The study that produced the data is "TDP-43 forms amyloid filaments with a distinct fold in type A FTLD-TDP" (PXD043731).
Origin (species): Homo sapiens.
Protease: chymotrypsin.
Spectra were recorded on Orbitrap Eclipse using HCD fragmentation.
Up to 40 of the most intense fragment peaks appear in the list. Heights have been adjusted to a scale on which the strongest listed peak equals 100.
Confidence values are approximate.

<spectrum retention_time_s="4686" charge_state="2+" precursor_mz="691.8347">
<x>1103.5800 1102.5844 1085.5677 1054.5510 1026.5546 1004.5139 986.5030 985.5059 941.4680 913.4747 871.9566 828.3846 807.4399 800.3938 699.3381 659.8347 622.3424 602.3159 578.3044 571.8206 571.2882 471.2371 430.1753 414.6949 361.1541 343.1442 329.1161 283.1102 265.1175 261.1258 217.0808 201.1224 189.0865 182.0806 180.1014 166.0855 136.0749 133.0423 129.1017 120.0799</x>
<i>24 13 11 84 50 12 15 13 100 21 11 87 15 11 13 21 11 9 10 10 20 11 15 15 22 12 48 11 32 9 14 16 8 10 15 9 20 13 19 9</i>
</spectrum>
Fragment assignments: y1+ +Y 182.0806 | y2+ +M[Oxidation] 329.1161 | b5+ 571.2882 | b6+ +Q 699.3381 | b7+ +E 828.3846 | b7++ 414.6949 | b8+ +L 941.4680 | b8++ 471.2371 | b9+ +L 1054.5510 | y2-CH4SO+ 265.1175 | a2+ 201.1224 | a7+ 800.3938 | a8+ 913.4747 | a9+ 1026.5546 | p-CH4SO++ 659.8347 | int(LM[Oxidation]) 261.1258 | imm Y 136.0749
Candidate sequences:
#1 DLRADQELLM[Oxidation]Y, 99%
Mods: oxidation on M10
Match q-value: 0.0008
Source protein: Guanine nucleotide-binding protein G(I)/G(S)/G(T) subunit beta-2 (GNB2, P62879)
Residues: 254-264
Protein's organism: Homo sapiens
Observed mass: 1381.655 Da